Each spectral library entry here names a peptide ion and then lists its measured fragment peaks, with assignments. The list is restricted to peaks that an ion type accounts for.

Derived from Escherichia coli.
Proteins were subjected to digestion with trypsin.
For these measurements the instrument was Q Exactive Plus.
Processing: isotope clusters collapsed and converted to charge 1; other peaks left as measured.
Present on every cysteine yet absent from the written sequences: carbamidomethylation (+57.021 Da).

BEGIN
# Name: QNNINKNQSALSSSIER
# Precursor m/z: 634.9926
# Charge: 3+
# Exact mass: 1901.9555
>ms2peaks
> 101.071 808 <a1>
> 102.056 290 <imm E>
> 175.118 1038 <y1>
> 226.080 383 <b2-NH3>
> 243.109 669 <b2>
> 340.124 1599 <b3-NH3>
> 470.233 423 <b4>
> 512.744 671 <b9-NH3(2+)>
> 591.310 3081 <y5>
> 628.987 4089 <prec-H2O(3+)>
> 660.340 417 <y12(2+)>
> 678.339 9999 <y6>
> 791.421 5885 <y7>
> 862.456 2436 <y8>
> 949.489 1040 <y9>
> 1191.590 379 <y11>
> 1433.730 1804 <y13>
END
Posterior probability: 0.99

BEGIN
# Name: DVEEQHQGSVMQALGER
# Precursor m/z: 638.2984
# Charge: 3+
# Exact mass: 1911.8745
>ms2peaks
> 104.053 1083 <imm M>
> 175.120 624 <y1>
> 187.108 9999 <a2>
> 215.103 737 <b2>
> 331.142 699 <int(MQA)>
> 361.184 2356 <y3>
> 474.268 930 <y4>
> 545.304 3728 <y5>
> 656.347 1038 <y6-NH3>
> 656.820 955 <y12(2+)>
> 673.360 4167 <y6>
> 804.401 3352 <y7>
> 840.884 841 <y15-H2O(2+)>
> 992.399 807 <b9-H2O>
> 1109.503 761 <b10>
> 1698.780 4868 <y15>
END
Posterior probability: 0.99

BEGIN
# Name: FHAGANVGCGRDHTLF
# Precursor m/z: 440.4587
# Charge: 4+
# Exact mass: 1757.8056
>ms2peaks
> 110.072 3251 <imm H>
> 120.081 7307 <imm F>
> 133.043 705 <imm C(cam)>
> 166.086 2293 <y1>
> 257.141 813 <a2>
> 279.172 802 <y2>
> 285.133 7380 <b2>
> 356.169 869 <b3>
> 413.190 2462 <b4>
> 484.230 4035 <b5>
> 494.232 855 <y8-H2O(2+)>
> 503.231 867 <y8(2+)>
> 522.736 2073 <y9-H2O(2+)>
> 598.270 8898 <b6>
> 1062.477 9999 <y9>
END
Posterior probability: 0.99

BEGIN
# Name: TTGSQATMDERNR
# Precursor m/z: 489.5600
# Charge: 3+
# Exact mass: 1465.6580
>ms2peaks
> 101.071 112 <imm Q>
> 159.076 115 <int(TG)>
> 175.107 1217 <a2>
> 185.093 210 <b2-H2O>
> 203.103 766 <b2>
> 552.250 287 <y9-NH3(2+)>
> 574.306 1099 <y4>
> 904.398 150 <y7-NH3>
> 921.422 337 <y7>
> 992.457 1241 <y8>
> 1120.518 836 <y9>
> 1207.550 1578 <y10>
> 1246.555 814 <y11-H2O>
> 1264.570 9999 <y11>
> 1365.616 1885 <y12>
END
Posterior probability: 0.99